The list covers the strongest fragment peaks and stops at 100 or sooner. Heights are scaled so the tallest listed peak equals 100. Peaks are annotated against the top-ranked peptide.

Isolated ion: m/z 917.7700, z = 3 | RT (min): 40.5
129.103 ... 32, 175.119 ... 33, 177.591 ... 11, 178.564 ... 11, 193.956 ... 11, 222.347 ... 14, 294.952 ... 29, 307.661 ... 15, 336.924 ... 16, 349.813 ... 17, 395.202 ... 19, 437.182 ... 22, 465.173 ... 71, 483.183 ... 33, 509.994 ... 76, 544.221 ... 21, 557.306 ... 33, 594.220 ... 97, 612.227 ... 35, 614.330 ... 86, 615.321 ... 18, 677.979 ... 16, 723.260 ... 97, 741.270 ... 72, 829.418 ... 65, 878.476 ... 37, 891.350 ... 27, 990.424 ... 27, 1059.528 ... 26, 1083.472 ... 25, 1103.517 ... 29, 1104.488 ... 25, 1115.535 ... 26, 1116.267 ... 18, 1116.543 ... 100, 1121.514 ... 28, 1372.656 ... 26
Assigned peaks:
* 175.119 = y1
* 465.173 = b4-H2O
* 483.183 = b4
* 557.306 = y5
* 594.220 = b5-H2O
* 612.227 = b5
* 614.330 = y6
* 723.260 = b6-H2O
* 741.270 = b6
* 829.418 = y8
* 891.350 = b8-H2O
* 990.424 = b9-H2O
* 1103.517 = b10-H2O
* 1115.535 = y11
* 1116.543 = y11 M+1
* 1121.514 = b10
* 1372.656 = y13
Matches: {"ETDHEEPAVLKEEQGTQSQGPGLDR picked at isotope +1": 0.90}
Mods: none | Theoretical neutral mass: 2749.2791 Da | Matched intensity: 66% | Backbone bonds with an ion: 10 of 24 | Protein: Potassium voltage-gated channel subfamily A member 5 (KCNA5, P22460) | Protein positions: 526-550 | Measured neutral mass: 2750.288 Da (M+1 peak) | Order not shown by the fragments: E1-H4, P7-L10, K11-E12, E13-Q14, G15-Q17, S18-Q19, P21-D24

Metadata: Biological source: Homo sapiens. The protease here was trypsin. Fragmented by HCD.